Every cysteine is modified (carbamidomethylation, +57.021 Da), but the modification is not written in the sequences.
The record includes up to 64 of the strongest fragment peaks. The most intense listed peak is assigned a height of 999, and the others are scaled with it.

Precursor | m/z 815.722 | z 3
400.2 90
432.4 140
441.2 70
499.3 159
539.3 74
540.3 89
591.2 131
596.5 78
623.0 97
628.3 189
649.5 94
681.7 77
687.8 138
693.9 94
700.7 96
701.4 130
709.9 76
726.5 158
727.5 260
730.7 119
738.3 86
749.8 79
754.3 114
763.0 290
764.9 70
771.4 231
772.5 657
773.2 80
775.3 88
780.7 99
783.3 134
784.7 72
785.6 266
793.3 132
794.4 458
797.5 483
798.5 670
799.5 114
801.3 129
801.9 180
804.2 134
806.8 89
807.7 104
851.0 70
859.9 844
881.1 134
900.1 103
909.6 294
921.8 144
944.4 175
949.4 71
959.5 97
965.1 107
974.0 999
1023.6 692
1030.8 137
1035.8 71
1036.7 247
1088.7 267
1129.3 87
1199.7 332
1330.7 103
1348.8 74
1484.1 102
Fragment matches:
ion	m/z
y9	949.4
y10 +S	1036.7
y13++ +YDH	726.5
y16++ +APV	859.9
y17++ +V	909.6
y18++ +E	974.0
y19++ +V	1023.6
b4	400.2
b5 +V	499.3
b6 +E	628.3
b7 +V	727.5
b8 +A	798.5
y16-H2O++	851.0
y18-H2O++	965.1
b8 13C	799.5
Top hit: [Carbamyl]-GADLVEVAPVYDHSEQTANTASK
Estimated confidence: speculative
Competing matches: nothing close
Observed mass: 2444.144 Da

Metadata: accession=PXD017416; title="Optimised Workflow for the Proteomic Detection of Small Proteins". This sample is of Bacillus subtilis subsp. subtilis str. 168 origin. Recorded for this sample: strain: 168 trp+; material: cells; extract: Lys-C digest; method: LTQ Orbitrap Elite, CID. The peptide ions were fragmented by CID. Low-resolution MS/MS; allow 0.5 m/z on fragment masses.